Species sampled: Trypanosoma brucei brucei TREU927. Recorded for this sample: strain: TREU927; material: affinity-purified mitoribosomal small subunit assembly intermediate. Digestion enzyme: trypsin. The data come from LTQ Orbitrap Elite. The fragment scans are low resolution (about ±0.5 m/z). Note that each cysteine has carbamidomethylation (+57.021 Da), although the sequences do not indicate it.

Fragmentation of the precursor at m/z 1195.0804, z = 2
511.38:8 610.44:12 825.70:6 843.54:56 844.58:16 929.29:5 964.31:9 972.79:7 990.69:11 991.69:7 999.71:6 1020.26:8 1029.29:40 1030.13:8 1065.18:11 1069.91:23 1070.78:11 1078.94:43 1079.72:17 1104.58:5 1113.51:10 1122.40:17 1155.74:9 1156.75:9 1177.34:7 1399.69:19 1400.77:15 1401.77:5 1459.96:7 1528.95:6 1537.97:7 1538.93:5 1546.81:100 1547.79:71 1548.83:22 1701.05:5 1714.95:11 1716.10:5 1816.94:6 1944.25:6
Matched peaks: y8-H2O at 825.70 | y8 at 843.54 | y8 isotope at 844.58 | y9 at 990.69 | y9 isotope at 991.69 | b8 at 999.71 | b17++ at 1029.29 | b18++ at 1078.94 | b19++ at 1122.40 | b9 at 1155.74 | b9 isotope at 1156.75 | b11 at 1399.69 | b11 isotope at 1400.77 | b12-H2O at 1528.95 | y13 at 1537.97 | y13 isotope at 1538.93 | b12 at 1546.81 | b12 isotope at 1547.79 | y14 at 1701.05 | b14 at 1714.95 | b14 isotope at 1716.10
Match: SPPLYMYFRDEFPATQLVSQ
Est. probability: 99%
Mods: none | Formula: C111H161N25O32S | Calculated monoisotopic mass: 2388.1460 Da | Mass error: +0.1 ppm | Bond coverage: 10 of 19 | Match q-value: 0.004 | Measured neutral mass: 2388.146 Da